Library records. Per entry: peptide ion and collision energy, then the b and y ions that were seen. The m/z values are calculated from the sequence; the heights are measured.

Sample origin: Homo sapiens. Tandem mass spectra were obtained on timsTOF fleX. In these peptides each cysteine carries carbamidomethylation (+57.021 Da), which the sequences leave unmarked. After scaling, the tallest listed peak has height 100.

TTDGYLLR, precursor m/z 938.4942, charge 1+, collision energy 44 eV
538.214 | 49 "b5+"
621.372 | 54 "y5+"
651.298 | 39 "b6+"
736.399 | 56 "y6+"
764.383 | 100 "b7+"

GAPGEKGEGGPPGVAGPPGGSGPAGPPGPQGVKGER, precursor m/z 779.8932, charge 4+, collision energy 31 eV
469.222 | 100 "b11++"
588.346 | 24 "y5+"
595.794 | 54 "b14++"
631.312 | 55 "b15++"
645.368 | 30 "y6+"
659.823 | 56 "b16++"
726.342 | 41 "b8+"
774.400 | 42 "y17++"
783.363 | 38 "b9+"
840.385 | 40 "b10+"
851.437 | 63 "y19++"
899.963 | 43 "y20++"
928.474 | 92 "y21++"
963.993 | 38 "y22++"
1042.038 | 34 "y24++"
1090.564 | 66 "y25++"
1172.569 | 20 "b29++"

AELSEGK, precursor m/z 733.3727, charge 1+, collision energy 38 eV
314.171 | 100 "b3+"
333.177 | 47 "y3+"
530.246 | 86 "b5+"
533.293 | 46 "y5+"
587.267 | 52 "b6+"

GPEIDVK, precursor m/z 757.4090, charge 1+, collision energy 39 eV
284.124 | 88 "b3+"
361.208 | 48 "y3+"
397.208 | 59 "b4+"
474.292 | 52 "y4+"
512.235 | 100 "b5+"
611.304 | 75 "b6+"
700.388 | 24 "y6+"

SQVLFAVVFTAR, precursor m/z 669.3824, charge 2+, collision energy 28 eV
315.166 | 64 "b3+"
428.250 | 80 "b4+"
494.272 | 55 "y4+"
575.319 | 100 "b5+"
593.341 | 61 "y5+"
646.356 | 92 "b6+"
692.409 | 86 "y6+"
745.424 | 30 "b7+"
763.446 | 47 "y7+"
844.493 | 80 "b8+"
910.515 | 91 "y8+"
1023.599 | 47 "y9+"
1122.667 | 12 "y10+"

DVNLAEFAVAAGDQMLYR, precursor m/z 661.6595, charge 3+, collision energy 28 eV
442.230 | 52 "b4+"
451.266 | 73 "y3+"
512.748 | 86 "y9++"
513.267 | 52 "b5+"
582.307 | 100 "y4+"
642.309 | 69 "b6+"
710.365 | 34 "y5+"
735.856 | 67 "y13++"
771.375 | 37 "y14++"
789.378 | 31 "b7+"
825.392 | 20 "y6+"
860.415 | 77 "b8+"
882.414 | 32 "y7+"
953.451 | 30 "y8+"
959.483 | 39 "b9+"
1024.488 | 20 "y9+"
1341.662 | 49 "y12+"

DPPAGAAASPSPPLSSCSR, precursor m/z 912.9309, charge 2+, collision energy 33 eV
580.273 | 51 "b7+"
651.310 | 100 "b8+"
738.342 | 86 "b9+"
903.435 | 29 "y8+"
1087.520 | 57 "y10+"
1245.589 | 16 "y12+"

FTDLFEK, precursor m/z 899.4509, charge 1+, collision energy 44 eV
364.150 | 100 "b3+"
423.224 | 85 "y3+"
477.234 | 66 "b4+"
536.308 | 86 "y4+"
624.303 | 50 "b5+"
651.335 | 51 "y5+"
752.383 | 88 "y6+"
753.345 | 55 "b6+"

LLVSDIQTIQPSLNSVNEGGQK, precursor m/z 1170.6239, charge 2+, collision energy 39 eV
632.300 | 72 "y6+"
641.387 | 44 "b6+"
731.368 | 37 "y7+"
870.493 | 52 "b8+"
983.577 | 7 "b9+"
1111.636 | 100 "b10+"
1132.559 | 34 "y11+"
1229.612 | 8 "y12+"
1357.671 | 39 "y13+"